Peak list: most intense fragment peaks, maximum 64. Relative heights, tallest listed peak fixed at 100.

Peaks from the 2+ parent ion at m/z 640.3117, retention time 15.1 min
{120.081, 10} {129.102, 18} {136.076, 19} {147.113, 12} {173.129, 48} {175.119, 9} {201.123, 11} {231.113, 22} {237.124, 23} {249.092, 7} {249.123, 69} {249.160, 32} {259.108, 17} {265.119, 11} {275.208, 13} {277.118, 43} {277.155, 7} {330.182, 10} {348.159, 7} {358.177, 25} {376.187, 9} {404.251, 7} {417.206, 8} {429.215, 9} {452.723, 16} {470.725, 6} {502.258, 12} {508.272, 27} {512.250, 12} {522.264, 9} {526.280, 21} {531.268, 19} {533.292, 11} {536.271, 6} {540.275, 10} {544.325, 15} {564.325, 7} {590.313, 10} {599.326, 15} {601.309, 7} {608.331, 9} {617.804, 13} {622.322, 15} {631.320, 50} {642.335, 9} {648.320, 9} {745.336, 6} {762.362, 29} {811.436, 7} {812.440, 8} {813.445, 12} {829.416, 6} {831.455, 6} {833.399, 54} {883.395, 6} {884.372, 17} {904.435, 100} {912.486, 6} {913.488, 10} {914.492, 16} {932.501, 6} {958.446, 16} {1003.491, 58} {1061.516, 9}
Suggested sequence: EFVAANDEEKK
Estimated confidence: confident
Formula: C55H86N14O21
Intensity explained: 42%
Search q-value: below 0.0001
From protein: protein disulfide-isomerase (KIW84_064444, A0A9D4WBQ9)
Position in protein: 279-289
Taxon: Pisum sativum
Order not fixed by the main ion series: E1-F2
Identified fragments: 147.113 -> y1, 275.208 -> y2, 404.251 -> y3, 533.292 -> y4, 648.320 -> y5, 762.362 -> y6, 833.399 -> y7, 417.206 -> y7^2+, 904.435 -> y8, 452.723 -> y8^2+, 502.258 -> y9^2+, 277.118 -> b2, 376.187 -> b3, 129.102 -> y1-H2O, 745.336 -> y6-NH3, 259.108 -> b2-H2O, 358.177 -> b3-H2O, 429.215 -> b4-H2O, 249.123 -> a2, 120.081 -> immonium F

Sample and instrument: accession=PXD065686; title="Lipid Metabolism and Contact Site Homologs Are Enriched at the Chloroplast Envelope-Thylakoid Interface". Sample species: Lathyrus oleraceus. Conditions of this sample: material: chloroplast membrane fraction; extract: sucrose gradient membrane fraction, in-gel tryptic digest. Enzymatic digestion was performed using trypsin. Measured on Orbitrap Eclipse.